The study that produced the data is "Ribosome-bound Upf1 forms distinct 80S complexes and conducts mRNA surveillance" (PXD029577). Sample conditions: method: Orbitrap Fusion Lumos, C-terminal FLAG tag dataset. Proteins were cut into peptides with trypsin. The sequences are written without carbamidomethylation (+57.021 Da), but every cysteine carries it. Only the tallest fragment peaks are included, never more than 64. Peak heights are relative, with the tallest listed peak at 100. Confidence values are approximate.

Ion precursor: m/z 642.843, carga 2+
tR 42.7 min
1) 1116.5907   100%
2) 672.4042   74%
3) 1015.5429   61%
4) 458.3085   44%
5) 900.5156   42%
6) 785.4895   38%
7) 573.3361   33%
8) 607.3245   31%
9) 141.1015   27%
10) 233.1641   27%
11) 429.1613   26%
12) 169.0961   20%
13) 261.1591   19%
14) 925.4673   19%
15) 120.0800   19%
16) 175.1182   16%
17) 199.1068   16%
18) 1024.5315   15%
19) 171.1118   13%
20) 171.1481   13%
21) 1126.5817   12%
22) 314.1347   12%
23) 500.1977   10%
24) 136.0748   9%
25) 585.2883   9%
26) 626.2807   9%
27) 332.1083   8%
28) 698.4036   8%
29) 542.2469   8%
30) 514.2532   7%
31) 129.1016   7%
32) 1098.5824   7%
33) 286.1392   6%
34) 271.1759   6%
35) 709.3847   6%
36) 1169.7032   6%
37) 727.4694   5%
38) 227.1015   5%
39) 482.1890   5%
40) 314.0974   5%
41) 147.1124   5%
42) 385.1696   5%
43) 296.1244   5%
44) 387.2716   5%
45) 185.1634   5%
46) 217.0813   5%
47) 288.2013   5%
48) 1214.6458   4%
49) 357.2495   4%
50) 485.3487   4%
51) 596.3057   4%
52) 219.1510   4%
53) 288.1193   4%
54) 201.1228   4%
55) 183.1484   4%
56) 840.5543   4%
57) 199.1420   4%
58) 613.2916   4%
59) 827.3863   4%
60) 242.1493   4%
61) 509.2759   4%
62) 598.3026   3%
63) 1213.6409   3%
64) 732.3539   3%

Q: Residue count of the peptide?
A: It has 12 residues.

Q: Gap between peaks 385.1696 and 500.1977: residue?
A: Difference 115.0281, in line with aspartate (D) (residue mass 115.0269).

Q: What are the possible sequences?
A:
1. APTDDIVDAVIR, probability 99%

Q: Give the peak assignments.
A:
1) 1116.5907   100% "y10"
2) 672.4042   74% "y6"
3) 1015.5429   61% "y9"
4) 458.3085   44% "y4"
5) 900.5156   42% "y8"
6) 785.4895   38% "y7"
7) 573.3361   33% "y5"
8) 607.3245   31% "y11++"
9) 141.1015   27% "a2"
10) 233.1641   27% "none"
11) 429.1613   26% "int. PTDD"
12) 169.0961   20% "b2"
13) 261.1591   19% "none"
14) 925.4673   19% "none"
15) 120.0800   19% "none"
16) 175.1182   16% "y1"
17) 199.1068   16% "int. PT"
18) 1024.5315   15% "none"
19) 171.1118   13% "int. AV"
20) 171.1481   13% "none"
21) 1126.5817   12% "none"
22) 314.1347   12% "int. PTD"
23) 500.1977   10% "b5"
24) 136.0748   9% "none"
25) 585.2883   9% "none"
26) 626.2807   9% "none"
27) 332.1083   8% "int. TDD"
28) 698.4036   8% "none"
29) 542.2469   8% "int. PTDDI"
30) 514.2532   7% "none"
31) 129.1016   7% "none"
32) 1098.5824   7% "y10-H2O"
33) 286.1392   6% "int. VDA"
34) 271.1759   6% "y2-NH3"
35) 709.3847   6% "none"
36) 1169.7032   6% "none"
37) 727.4694   5% "none"
38) 227.1015   5% "none"
39) 482.1890   5% "b5-H2O"
40) 314.0974   5% "int. TDD-H2O"
41) 147.1124   5% "none"
42) 385.1696   5% "b4"
43) 296.1244   5% "int. PTD-H2O"
44) 387.2716   5% "y3"
45) 185.1634   5% "none"
46) 217.0813   5% "int. TD"
47) 288.2013   5% "y2"
48) 1214.6458   4% "y11 isotope"
49) 357.2495   4% "none"
50) 485.3487   4% "none"
51) 596.3057   4% "none"
52) 219.1510   4% "none"
53) 288.1193   4% "none"
54) 201.1228   4% "none"
55) 183.1484   4% "none"
56) 840.5543   4% "none"
57) 199.1420   4% "none"
58) 613.2916   4% "none"
59) 827.3863   4% "b8"
60) 242.1493   4% "a3"
61) 509.2759   4% "none"
62) 598.3026   3% "none"
63) 1213.6409   3% "y11"
64) 732.3539   3% "none"

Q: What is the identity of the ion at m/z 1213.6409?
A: Identity of m/z 1213.6409: y11 - the last 11 residues (PTDDIVDAVIR), charge 1+.

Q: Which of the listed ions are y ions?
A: y1, y2, y3, y4, y5, y6, y7, y8, y9, y10 and y11.

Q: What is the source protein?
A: Probable ATP-dependent RNA helicase DHR2 (DHR2, P36009), residues 270 to 281.